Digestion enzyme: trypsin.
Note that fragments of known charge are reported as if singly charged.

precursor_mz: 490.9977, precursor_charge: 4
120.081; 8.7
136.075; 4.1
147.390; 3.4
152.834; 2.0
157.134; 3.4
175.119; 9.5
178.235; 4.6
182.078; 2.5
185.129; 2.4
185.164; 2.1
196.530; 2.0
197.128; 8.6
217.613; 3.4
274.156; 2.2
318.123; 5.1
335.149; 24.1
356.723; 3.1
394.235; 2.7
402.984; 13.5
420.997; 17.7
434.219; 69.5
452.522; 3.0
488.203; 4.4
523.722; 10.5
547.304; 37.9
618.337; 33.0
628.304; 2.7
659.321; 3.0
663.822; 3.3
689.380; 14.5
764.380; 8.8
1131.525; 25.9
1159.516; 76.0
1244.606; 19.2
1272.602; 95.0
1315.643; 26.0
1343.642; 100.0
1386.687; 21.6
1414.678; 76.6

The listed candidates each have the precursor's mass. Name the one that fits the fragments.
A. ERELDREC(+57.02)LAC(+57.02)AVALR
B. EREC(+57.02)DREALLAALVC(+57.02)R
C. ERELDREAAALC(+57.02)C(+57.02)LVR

B, which is EREC(+57.02)DREALLAALVC(+57.02)R.

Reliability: 99%
Fragment annotation:
| m/z | ion |
|---|---|
| 1343.64 | b11 |
| 1272.60 | b10 |
| 1414.68 | b12 |
| 1159.52 | b9 |
| 434.22 | y3 |
| 547.30 | y4 |
| 618.34 | y5 |
| 1315.64 | a11 |
| 1131.53 | a9 |
| 335.15 | y2 |
| 1386.69 | a12 |
| 1244.61 | a10 |
| 689.38 | y6 |
| 523.72 | b8^2+ |
| 175.12 | y1 |
| 764.38 | b13^2+ |
| 318.12 | y2-NH3 |
| 488.20 | b7^2+ |
| 217.61 | y3^2+ |
| 157.13 | internal AL-CO |
| 185.13 | internal AL |
| 274.16 | y4^2+ |